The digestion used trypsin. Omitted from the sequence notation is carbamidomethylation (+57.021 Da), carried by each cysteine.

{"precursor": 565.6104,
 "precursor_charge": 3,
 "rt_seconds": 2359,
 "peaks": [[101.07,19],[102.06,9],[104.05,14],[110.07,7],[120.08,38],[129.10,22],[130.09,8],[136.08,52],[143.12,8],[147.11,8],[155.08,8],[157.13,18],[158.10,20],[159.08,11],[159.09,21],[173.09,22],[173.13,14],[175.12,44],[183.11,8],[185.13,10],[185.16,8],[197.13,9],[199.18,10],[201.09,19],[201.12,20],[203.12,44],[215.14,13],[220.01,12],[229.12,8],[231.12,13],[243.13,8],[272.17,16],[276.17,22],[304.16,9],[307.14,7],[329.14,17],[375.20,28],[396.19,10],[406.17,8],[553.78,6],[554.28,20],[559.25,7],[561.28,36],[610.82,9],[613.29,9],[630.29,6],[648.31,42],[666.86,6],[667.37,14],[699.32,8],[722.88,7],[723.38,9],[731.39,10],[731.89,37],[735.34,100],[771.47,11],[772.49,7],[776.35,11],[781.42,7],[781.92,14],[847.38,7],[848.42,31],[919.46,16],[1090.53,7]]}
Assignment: AEQLGGGYALSSWAER, 99%
Mass error: +2.0 ppm | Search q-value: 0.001 | Precursor neutral mass: 1693.809 Da | Order not shown by the fragments: A1-E2, L4-G7
Ion assignments:
imm. Q 101.07
imm. E 102.06
imm. Y 136.08
int. AL-CO 157.13
imm. W 159.09
a(2) 173.09
int. LS-CO 173.13
y(1) 175.12
int. LS-H2O 183.11
int. AL 185.13
b(2) 201.09
int. LS 201.12
y(2) 304.16
b(3) 329.14
y(3) 375.20
y(4) 561.28
b(7) 613.29
y(5) 648.31
y(6) 735.34
b(8) 776.35
b(9) 847.38
y(7) 848.42
y(8) 919.46